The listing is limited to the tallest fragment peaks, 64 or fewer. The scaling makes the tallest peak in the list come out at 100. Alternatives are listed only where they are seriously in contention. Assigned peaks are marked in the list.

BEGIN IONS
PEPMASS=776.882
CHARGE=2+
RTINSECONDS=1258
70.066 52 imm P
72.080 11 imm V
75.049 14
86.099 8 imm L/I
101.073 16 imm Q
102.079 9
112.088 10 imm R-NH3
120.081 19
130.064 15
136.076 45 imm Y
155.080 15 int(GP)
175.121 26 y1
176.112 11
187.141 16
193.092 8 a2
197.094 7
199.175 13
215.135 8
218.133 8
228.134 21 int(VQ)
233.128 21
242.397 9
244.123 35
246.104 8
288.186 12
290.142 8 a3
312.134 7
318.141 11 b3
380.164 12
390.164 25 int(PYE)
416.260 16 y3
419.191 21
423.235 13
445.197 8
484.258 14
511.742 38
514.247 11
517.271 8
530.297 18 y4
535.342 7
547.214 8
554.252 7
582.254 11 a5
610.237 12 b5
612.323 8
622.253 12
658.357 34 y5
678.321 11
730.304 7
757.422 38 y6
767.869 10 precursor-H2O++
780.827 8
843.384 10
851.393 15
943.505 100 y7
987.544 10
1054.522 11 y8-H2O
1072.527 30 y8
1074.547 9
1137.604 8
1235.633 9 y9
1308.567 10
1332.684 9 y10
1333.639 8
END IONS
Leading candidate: YGPYEWVQNQLR
Assignment confidence: 0.99
Next best: n/a
Share of listed intensity explained: 54%
Bonds covered: 9 of 11
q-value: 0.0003
Organism: Apis mellifera
Order taken from the database: Y1-G2, Q10-L11

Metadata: Sample from Apis mellifera. Sample details: material: sperm; time: adult male, 2-3 weeks after emergence; method: MudPIT, strong cation exchange then C18, Agilent QTOF. Proteins were cut into peptides with trypsin.